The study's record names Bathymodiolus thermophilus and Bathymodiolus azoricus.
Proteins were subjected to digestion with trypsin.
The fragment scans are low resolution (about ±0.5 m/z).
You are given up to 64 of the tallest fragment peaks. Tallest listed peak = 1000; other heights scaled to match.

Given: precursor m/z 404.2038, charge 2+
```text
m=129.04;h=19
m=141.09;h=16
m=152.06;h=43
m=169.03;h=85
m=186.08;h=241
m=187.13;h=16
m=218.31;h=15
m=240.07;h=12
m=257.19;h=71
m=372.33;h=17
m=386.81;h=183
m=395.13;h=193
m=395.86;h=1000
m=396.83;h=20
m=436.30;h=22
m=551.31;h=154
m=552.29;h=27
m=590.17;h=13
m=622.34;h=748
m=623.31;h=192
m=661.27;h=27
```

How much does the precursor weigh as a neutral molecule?
The expression (m/z − 1.00728) × 2 evaluates to 806.393 Da.

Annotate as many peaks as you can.
436.30 (y(4)), 551.31 (y(5) +D), 622.34 (y(6) +A), 186.08 (b(2) +GQ), 257.19 (b(3) +A), 661.27 (b(7)), 169.03 (b(2)-NH3), 240.07 (b(3)-NH3), 395.13 (p-H2O++), 552.29 (y(5) iso1), 623.31 (y(6) iso1)

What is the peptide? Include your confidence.
GQADAFAK (secure, 99%)

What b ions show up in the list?
b2, b3 and b7.